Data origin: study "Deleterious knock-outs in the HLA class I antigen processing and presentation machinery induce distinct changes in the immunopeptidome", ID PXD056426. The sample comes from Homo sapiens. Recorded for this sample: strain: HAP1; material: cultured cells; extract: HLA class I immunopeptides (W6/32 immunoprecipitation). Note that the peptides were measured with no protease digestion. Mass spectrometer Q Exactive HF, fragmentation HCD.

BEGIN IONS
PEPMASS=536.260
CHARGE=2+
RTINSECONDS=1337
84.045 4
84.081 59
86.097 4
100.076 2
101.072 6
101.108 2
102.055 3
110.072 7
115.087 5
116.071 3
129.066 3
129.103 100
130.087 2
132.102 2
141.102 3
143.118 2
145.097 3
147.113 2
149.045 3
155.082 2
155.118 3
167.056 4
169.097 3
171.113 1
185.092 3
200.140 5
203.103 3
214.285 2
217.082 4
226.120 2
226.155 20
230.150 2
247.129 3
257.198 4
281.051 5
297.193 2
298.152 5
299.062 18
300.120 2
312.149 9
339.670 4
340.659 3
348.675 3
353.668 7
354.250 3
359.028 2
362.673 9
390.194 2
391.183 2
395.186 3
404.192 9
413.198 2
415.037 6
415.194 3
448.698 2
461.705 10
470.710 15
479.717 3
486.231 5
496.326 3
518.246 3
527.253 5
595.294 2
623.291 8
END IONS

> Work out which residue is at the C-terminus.
That is leucine or isoleucine (L/I).

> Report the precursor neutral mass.
Taking the proton mass 1.00728 off the m/z and then multiplying by 2 gives 1070.505 Da.

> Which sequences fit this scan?
REEAHTTDL
Assignment confidence: very strong, 99%

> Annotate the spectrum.
84.045 -> imm(E-H2O), 86.097 -> imm(L/I), 102.055 -> imm(E), 110.072 -> imm(H), 132.102 -> y1, 247.129 -> y2, 312.149 -> b5²⁺, 353.668 -> b6-H2O²⁺, 362.673 -> b6²⁺, 404.192 -> b7-H2O²⁺, 413.198 -> b7²⁺, 415.194 -> b3, 461.705 -> b8-H2O²⁺, 470.710 -> b8²⁺, 486.231 -> b4, 527.253 -> precursor-H2O²⁺, 595.294 -> a5, 623.291 -> b5

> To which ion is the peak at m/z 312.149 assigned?
m/z 312.149 is labelled b5²⁺, which refers to the first 5 residues (REEAH), charge 2+.

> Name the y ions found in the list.
y1 and y2.

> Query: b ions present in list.
b3, b4, b5, b6, b7 and b8.

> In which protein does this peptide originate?
Cortactin-binding protein 2 (CTTNBP2, Q8WZ74), residues 247 to 255.